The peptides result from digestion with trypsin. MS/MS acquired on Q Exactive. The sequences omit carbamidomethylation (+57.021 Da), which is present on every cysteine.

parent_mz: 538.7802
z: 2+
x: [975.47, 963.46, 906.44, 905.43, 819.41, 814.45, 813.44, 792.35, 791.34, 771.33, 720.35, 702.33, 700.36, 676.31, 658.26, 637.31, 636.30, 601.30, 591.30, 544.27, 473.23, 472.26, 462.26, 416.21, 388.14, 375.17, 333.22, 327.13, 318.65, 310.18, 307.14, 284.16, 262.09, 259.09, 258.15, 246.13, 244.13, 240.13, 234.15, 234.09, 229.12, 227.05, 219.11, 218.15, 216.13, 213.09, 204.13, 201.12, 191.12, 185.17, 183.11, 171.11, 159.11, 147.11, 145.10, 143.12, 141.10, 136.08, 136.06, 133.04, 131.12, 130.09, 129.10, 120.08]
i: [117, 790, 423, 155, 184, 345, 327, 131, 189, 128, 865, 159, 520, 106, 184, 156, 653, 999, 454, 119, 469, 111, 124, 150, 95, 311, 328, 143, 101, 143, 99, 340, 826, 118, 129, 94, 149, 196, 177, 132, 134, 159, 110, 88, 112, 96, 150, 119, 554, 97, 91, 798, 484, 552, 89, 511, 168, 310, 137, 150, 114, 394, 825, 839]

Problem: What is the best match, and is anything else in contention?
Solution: LGSVEEEVSK
Est. probability: 99%

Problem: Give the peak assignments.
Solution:
129.10	y1-H2O
130.09	y1-NH3
143.12	a2
147.11	y1
171.11	b2
216.13	y2-H2O
234.15	y2
240.13	b3-H2O
244.13	GSV internal
258.15	b3
333.22	y3
388.14	EEE internal
462.26	y4
473.23	y9-H2O²⁺
591.30	y5
702.33	y6-H2O
720.35	y6
819.41	y7
906.44	y8
963.46	y9